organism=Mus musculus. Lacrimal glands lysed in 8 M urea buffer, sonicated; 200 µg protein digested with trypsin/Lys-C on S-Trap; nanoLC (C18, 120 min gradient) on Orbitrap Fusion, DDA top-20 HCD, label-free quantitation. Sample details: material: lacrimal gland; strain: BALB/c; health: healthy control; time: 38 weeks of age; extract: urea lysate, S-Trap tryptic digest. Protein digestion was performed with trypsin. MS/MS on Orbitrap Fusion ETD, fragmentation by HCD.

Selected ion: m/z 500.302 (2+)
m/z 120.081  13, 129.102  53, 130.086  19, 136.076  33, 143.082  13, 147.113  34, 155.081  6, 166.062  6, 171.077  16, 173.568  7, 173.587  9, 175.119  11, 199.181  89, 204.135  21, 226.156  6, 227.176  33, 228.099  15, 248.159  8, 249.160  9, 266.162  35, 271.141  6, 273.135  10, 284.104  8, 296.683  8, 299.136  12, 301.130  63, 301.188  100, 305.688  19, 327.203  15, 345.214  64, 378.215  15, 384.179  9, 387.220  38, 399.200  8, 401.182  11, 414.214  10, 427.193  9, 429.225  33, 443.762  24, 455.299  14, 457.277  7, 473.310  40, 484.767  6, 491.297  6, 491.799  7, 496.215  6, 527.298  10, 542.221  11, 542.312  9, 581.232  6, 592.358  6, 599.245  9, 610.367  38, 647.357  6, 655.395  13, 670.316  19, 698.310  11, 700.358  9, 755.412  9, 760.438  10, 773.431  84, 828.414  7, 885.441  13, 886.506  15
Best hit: LLYHKPTK [0.99]
Molecular formula: C48H78N12O11; Monoisotopic mass: 998.5913 Da; Matched intensity: 66%; Bond coverage: 7 of 7; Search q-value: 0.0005; From protein: Histo-blood group ABO system transferase (Abo, P38649); Position in protein: 289-296; Observed mass: 998.589 Da; Peptide ends: one end was not made by the enzyme
Annotation:
y1 +K: 147.113
y2 +T: 248.159
y3 +P: 345.214
y4 +K: 473.310
y5 +H: 610.367
y5++: 305.688
y6 +Y: 773.431
y6++: 387.220
y7++ +L: 443.762
b2 +LL: 227.176
b4 +YH: 527.298
b5 +K: 655.395
y1-H2O: 129.102
y1-NH3: 130.086
y3-H2O: 327.203
y4-H2O: 455.299
y5-H2O: 592.358
y5-H2O++: 296.683
y6-H2O++: 378.215
a2: 199.181
parent-H2O++: 491.297
int(KP): 226.156
int(HK): 266.162
int(YH-CO): 273.135
int(YH): 301.130
int(LYH): 414.214
int(YHK): 429.225
int(LYHK): 542.312
imm Y: 136.076
parent-H2O++ iso1: 491.799